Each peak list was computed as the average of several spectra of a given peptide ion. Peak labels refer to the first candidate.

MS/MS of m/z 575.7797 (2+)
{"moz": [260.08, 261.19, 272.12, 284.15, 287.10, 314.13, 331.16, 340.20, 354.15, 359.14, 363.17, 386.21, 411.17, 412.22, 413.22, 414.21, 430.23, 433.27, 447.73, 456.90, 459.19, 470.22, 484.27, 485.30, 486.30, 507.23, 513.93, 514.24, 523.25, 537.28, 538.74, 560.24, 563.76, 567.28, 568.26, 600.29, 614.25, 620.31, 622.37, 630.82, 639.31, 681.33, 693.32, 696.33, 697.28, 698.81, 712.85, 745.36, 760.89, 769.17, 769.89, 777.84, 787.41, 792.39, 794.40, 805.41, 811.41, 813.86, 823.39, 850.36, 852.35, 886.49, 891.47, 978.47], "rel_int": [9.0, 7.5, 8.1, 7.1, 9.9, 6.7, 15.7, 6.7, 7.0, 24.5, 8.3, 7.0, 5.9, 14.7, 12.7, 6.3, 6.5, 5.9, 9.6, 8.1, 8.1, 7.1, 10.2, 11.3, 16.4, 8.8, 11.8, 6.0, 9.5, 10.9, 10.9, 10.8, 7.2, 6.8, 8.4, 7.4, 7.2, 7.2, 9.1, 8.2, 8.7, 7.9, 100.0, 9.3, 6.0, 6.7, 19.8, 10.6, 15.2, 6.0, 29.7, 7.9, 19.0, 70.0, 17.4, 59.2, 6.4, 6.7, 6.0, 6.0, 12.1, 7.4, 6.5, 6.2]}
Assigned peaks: y7 693.32, y8 792.39, b4 359.14, a4 331.16, y11-H2O^2 523.25, b3 260.08, y5 507.23, y3 363.17, int GDV 272.12, y9 891.47
Interpretation: SGDVVSVSGMGR
Estimated probability: 0.90
Other candidates: none in contention
PTMs: none
Calculated monoisotopic mass: 1149.5448 Da
Bond coverage: 5 of 11

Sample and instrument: Sampled organism(s): Zea mays. Acquired with CID fragmentation.